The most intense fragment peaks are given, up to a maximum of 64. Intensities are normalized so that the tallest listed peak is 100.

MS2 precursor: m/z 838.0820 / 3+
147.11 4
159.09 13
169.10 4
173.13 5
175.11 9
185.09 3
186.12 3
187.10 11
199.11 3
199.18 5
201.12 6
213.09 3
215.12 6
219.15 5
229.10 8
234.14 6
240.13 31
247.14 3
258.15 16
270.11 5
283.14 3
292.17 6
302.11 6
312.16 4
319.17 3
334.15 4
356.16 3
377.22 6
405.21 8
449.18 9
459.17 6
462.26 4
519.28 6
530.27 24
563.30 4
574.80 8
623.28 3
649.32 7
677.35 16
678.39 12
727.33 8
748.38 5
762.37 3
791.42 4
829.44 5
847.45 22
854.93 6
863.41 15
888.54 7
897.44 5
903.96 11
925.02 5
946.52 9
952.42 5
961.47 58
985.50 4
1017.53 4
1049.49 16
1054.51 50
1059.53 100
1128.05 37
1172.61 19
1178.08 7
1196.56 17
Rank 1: ASVFWDVEDYKIPDGLSAGEVSK 99%
PTMs: none
Molecular formula: C114H170N26O38
Theoretical neutral mass: 2511.2169 Da
Bonds covered: 12 of 22
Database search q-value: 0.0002
Protein match: NYN domain-containing protein (At3g62460, A0A384KNX8)
Location: 59-81
Precursor neutral mass: 2511.224 Da
Ions assigned:
mz,ion
147.11,y(1)
234.14,y(2)
462.26,y(4)
519.28,y(5)
677.35,y(7)
847.45,y(9)
1059.53,y(11)
530.27,y(11)^2+
1172.61,y(12)
903.96,y(17)^2+
961.47,y(18)^2+
1054.51,y(19)^2+
1128.05,y(20)^2+
258.15,b(3)
405.21,b(4)
829.44,y(9)-H2O
240.13,b(3)-H2O
377.22,a(4)
173.13,int LS-CO
185.09,int PD-CO
201.12,int LS
213.09,int PD
219.15,int VF-CO
247.14,int VF
270.11,int PDG
292.17,int YK
302.11,int WD
449.18,int FWD
459.17,int DVED

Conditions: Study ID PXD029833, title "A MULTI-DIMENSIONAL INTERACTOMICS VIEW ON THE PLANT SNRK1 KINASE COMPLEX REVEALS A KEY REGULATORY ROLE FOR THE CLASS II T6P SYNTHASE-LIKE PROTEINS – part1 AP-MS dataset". Sample species: Arabidopsis thaliana. Proteolytic enzyme: trypsin.